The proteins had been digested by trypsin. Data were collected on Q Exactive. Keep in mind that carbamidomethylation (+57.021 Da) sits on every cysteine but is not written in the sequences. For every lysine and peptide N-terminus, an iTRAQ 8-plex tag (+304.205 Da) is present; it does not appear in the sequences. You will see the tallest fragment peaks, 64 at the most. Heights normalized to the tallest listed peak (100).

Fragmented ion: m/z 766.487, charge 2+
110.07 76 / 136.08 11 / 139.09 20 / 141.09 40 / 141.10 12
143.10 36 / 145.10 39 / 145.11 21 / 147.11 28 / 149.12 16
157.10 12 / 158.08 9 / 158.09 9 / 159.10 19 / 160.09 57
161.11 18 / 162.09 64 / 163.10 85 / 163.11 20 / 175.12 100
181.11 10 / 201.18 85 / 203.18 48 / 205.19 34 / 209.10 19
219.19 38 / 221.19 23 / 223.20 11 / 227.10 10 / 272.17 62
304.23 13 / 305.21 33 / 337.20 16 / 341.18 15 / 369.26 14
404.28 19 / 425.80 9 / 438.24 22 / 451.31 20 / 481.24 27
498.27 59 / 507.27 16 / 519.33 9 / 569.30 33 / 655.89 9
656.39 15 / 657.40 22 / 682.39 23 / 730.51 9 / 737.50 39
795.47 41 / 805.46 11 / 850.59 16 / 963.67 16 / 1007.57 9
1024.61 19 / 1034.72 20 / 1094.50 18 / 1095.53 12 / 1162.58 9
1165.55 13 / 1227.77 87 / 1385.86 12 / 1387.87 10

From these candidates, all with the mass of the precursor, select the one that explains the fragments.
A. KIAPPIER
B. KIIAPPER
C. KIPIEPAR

B
b and y ions matched to peaks: 5 for A, 9 for B and 5 for C.

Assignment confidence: 99%
Fragment assignments:
158.09  y1-NH3
175.12  y1
481.24  y4-NH3
498.27  y4
569.30  y5
682.39  y6
737.50  b1
795.47  y7
850.59  b2
963.67  b3
1034.72  b4